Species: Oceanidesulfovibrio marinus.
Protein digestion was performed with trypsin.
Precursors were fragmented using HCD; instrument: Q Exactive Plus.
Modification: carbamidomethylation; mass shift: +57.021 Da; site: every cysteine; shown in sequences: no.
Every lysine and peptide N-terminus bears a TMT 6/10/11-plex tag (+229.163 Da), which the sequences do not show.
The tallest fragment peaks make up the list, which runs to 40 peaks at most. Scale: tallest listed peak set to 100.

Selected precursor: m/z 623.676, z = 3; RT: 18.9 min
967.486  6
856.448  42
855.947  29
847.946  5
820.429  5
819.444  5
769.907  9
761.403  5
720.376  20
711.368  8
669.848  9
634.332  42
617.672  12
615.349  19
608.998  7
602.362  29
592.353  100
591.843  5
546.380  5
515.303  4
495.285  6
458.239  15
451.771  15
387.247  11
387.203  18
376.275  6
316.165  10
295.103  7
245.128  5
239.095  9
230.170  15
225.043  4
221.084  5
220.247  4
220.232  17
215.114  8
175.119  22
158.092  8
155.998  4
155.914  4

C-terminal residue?
Residue: arginine (R).

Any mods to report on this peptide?
The answer is no.

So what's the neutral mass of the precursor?
1868.006 Da [(m/z − 1.00728) × 3].

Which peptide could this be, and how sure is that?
{"GKEESYDATVVGR": "high"}

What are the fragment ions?
158.092 -> y1-17, 175.119 -> y1, 215.114 -> y2-17, 230.170 -> tag ion, 387.247 -> b3^2+, 451.771 -> b4^2+, 495.285 -> b5^2+, 602.362 -> y6, 617.672 -> precursor-18^3+, 634.332 -> b7^2+, 669.848 -> b8^2+, 711.368 -> b9-18^2+, 720.376 -> b9^2+, 761.403 -> b10-17^2+, 769.907 -> b10^2+, 819.444 -> b11^2+, 847.946 -> b12^2+, 967.486 -> y9